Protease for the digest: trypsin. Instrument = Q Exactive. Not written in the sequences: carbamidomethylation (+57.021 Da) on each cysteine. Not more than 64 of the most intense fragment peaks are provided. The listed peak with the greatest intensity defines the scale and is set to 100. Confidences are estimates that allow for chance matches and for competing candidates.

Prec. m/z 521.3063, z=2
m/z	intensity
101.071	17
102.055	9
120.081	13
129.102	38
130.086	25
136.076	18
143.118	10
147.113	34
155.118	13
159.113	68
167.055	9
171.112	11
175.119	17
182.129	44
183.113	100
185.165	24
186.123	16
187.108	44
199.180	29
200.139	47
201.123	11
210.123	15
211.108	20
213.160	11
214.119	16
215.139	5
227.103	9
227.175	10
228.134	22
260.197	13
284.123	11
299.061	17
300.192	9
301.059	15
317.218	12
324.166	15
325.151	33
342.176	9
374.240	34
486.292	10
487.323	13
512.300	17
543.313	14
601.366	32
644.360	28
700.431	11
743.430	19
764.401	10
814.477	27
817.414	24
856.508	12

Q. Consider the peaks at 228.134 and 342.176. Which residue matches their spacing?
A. Observed 114.042, residue mass 114.043, matched to asparagine (N).

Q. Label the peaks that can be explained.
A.
* 147.11 = y1 +K
* 260.20 = y2 +L
* 317.22 = y3 +G
* 374.24 = y4 +G
* 487.32 = y5 +L
* 601.37 = y6 +N
* 700.43 = y7 +V
* 814.48 = y8 +N
* 228.13 = b2 +QV
* 342.18 = b3 +N
* 129.10 = y1-H2O
* 130.09 = y1-NH3
* 300.19 = y3-NH3
* 210.12 = b2-H2O
* 211.11 = b2-NH3
* 324.17 = b3-H2O
* 325.15 = b3-NH3
* 764.40 = b8-H2O
* 101.07 = a1
* 200.14 = a2
* 512.30 = precursor-H2O²⁺

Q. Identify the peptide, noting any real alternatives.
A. QVNVNLGGLK (confidence 99%)

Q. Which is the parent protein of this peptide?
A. Uncharacterized protein (Synpcc7942_0317, Q31RH0), residues 129 to 138 (shared; other genes: 1).